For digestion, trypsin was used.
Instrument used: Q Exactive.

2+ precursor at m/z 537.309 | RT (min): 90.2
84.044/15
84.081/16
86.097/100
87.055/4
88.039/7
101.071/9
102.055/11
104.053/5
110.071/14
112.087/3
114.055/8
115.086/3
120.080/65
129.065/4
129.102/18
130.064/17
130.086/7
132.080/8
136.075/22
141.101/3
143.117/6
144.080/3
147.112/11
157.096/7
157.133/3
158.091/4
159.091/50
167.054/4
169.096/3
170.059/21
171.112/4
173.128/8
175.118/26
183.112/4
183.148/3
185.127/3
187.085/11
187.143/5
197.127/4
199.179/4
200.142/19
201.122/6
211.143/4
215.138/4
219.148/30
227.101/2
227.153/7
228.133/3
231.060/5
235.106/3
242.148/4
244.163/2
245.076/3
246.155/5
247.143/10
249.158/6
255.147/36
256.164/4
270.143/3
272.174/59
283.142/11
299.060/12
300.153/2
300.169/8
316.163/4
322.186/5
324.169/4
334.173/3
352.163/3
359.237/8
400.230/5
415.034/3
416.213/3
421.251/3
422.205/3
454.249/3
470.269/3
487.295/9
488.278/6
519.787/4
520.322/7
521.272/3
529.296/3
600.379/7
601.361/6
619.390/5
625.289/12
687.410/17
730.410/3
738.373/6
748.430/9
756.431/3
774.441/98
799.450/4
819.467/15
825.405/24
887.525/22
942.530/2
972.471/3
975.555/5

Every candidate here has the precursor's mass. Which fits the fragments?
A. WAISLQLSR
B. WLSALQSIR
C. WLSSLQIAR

C; WLSSLQIAR. Series b and y, matched ions: 2 for A, 5 for B and 9 for C.

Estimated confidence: 0.99
Matched peaks:
mz,ion
84.044,imm. Q-17
86.097,imm. L/I
101.071,imm. Q
112.087,imm. R-17
158.091,y1-17
159.091,imm. W
175.118,y1
246.155,y2
272.174,a2
300.169,b2
359.237,y3
416.213,int. SSLQ
470.269,y4-17
487.295,y4
600.379,y5
687.410,y6
756.431,y7-18
774.441,y7
887.525,y8